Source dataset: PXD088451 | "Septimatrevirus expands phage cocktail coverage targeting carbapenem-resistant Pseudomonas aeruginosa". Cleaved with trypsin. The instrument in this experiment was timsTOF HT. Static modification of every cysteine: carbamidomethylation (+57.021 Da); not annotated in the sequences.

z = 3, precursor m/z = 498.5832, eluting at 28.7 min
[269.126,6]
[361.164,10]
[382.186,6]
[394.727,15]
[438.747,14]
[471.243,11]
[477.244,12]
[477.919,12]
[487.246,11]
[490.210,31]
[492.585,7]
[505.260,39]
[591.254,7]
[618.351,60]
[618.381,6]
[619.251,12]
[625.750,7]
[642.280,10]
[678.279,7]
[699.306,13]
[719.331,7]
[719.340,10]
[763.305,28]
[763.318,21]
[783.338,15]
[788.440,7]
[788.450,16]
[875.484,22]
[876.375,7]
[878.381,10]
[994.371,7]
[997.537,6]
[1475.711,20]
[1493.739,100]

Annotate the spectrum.
618.35: y5 | 505.26: y4 | 490.21: b4 | 763.31: b7 | 875.48: y8 | 788.45: y7 | 394.73: y7^2 | 699.31: b7-CH4SO | 477.24: parent-CH4SO^3 | 619.25: b5 | 487.25: y4-H2O | 642.28: b6-CH4SO | 361.16: b3 | 492.59: parent-H2O^3 | 876.38: b8 | 591.25: a5

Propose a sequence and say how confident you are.
RGM[+15.9949]EESGLIDKDK (almost certain, 99%)

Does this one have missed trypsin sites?
2 in total, after R1 and K11.